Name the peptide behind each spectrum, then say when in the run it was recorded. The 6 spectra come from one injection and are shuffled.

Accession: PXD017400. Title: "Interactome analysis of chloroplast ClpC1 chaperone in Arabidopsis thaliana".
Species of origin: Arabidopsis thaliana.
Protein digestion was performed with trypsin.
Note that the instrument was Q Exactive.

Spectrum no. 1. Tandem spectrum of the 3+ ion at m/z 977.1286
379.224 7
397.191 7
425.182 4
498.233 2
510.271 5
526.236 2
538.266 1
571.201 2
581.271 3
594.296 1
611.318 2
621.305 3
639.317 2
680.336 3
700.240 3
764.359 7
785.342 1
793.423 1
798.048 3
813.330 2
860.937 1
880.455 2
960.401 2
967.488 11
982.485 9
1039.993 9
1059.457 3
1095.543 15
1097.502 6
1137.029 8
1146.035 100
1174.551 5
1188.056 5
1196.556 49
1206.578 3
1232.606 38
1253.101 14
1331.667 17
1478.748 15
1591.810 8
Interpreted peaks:
581.271: y(5)
680.336: y(6)
793.423: y(7)
880.455: y(8)
967.488: y(9)
1095.543: y(10)
1232.606: y(11)
1331.667: y(12)
1478.748: y(13)
1591.810: y(14)
860.937: y(15)++
982.485: y(18)++
1039.993: y(19)++
1097.502: y(20)++
1146.035: y(21)++
1196.556: y(22)++
1253.101: y(23)++
425.182: b(4)
538.266: b(5)
639.317: b(6)
1137.029: y(21)-H2O++
1188.056: y(22)-NH3++
621.305: b(6)-H2O
510.271: a(5)
611.318: a(6)
571.201: internal PDDGGE
Candidate sequences:
#1 GYGFITPDDGGEELFVHQSSIVSDGFR [confident]
Recorded at 41.0 min

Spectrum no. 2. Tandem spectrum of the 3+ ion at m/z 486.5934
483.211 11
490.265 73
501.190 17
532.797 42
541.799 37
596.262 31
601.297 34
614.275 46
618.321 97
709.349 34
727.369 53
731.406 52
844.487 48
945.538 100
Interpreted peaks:
490.265: y(4)
618.321: y(5)
731.406: y(6)
844.487: y(7)
945.538: y(8)
541.799: y(9)++
614.275: b(5)
727.369: b(6)
601.297: y(5)-NH3
532.797: y(9)-H2O++
596.262: b(5)-H2O
709.349: b(6)-H2O
Candidate sequences:
#1 IMMHTLLQSDLR [confident]
Recorded at 28.7 min

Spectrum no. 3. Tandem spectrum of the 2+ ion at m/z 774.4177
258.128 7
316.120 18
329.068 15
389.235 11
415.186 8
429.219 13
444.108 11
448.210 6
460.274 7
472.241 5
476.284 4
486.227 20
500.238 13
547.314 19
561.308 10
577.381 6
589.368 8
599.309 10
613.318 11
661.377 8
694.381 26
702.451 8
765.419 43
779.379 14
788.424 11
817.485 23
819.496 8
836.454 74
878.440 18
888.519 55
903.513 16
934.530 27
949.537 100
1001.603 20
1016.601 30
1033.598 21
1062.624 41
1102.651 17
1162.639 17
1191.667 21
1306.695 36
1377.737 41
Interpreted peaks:
389.235: y(3)
460.274: y(4)
547.314: y(5)
694.381: y(6)
765.419: y(7)
836.454: y(8)
949.537: y(9)
1062.624: y(10)
1191.667: y(11)
1306.695: y(12)
1377.737: y(13)
486.227: b(5)
599.309: b(6)
Candidate sequences:
#1 VAADEILAAFSAIEK [probable]
Recorded at 45.2 min

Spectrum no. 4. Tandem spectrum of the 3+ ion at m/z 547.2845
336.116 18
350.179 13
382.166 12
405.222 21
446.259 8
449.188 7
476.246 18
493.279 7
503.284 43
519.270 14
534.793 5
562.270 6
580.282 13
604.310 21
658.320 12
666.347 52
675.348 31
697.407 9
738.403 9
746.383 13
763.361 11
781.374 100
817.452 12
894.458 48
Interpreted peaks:
446.259: y(4)
503.284: y(5)
666.347: y(6)
781.374: y(7)
894.458: y(8)
476.246: b(4)
604.310: b(5)
675.348: b(6)
746.383: b(7)
763.361: y(7)-H2O
658.320: b(6)-NH3
Candidate sequences:
#1 YLQAQAAIDYGIADK [confident]
Recorded at 30.9 min

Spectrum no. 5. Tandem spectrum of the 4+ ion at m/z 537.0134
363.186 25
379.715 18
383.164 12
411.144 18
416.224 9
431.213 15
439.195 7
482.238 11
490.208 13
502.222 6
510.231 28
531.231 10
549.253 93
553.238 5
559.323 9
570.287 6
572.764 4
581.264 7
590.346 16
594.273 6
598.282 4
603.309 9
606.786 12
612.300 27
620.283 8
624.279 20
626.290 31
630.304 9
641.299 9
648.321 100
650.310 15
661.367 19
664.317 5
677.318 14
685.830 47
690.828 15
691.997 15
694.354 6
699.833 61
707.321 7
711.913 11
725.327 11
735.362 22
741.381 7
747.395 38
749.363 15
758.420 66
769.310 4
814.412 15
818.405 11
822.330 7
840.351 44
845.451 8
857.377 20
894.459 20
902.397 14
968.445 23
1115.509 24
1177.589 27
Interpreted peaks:
363.186: y(3)
549.253: y(5)
648.321: y(6)
747.395: y(7)
894.459: y(8)
1177.589: y(10)
818.405: y(14)++
691.997: y(18)+++
510.231: b(5)
624.279: b(6)
725.327: b(7)
840.351: b(8)
968.445: b(9)
626.290: b(11)++
699.833: b(12)++
749.363: b(13)++
630.304: y(6)-H2O
707.321: b(7)-H2O
822.330: b(8)-H2O
690.828: b(12)-H2O++
482.238: a(5)
439.195: internal SDHV
Candidate sequences:
#1 ASDHVNTDKPWFVVDATDK [confident]
Recorded at 27.7 min

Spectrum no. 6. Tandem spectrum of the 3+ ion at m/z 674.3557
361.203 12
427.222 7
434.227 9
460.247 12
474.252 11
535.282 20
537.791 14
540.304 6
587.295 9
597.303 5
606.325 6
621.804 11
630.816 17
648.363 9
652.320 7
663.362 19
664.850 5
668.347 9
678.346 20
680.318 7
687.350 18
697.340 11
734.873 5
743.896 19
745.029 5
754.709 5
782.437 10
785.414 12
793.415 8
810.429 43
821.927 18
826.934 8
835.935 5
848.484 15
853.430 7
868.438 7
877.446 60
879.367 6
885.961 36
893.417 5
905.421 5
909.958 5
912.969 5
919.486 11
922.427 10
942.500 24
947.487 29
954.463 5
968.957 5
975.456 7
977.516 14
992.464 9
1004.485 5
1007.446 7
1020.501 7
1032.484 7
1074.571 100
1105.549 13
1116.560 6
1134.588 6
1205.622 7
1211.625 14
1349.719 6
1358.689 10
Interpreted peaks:
434.227: y(4)
535.282: y(5)
648.363: y(6)
848.484: y(8)
977.516: y(9)
1074.571: y(10)
537.791: y(10)++
1211.625: y(11)
606.325: y(11)++
1358.689: y(12)
793.415: y(14)++
821.927: y(15)++
885.961: y(16)++
942.500: y(17)++
663.362: b(6)
810.429: b(7)
947.487: b(8)
474.252: b(8)++
587.295: b(10)++
630.816: b(11)++
687.350: b(12)++
743.896: b(13)++
597.303: y(11)-H2O++
734.873: y(13)-H2O++
877.446: y(16)-NH3++
361.203: b(3)-H2O
621.804: b(11)-H2O++
678.346: b(12)-H2O++
785.414: b(14)-H2O++
835.935: b(15)-H2O++
782.437: a(7)
668.347: p-H2O+++
427.222: internal PESI
540.304: internal PESII
Candidate sequences:
#1 HIQGVQFHPESIITTEGK [confident]
Recorded at 26.9 min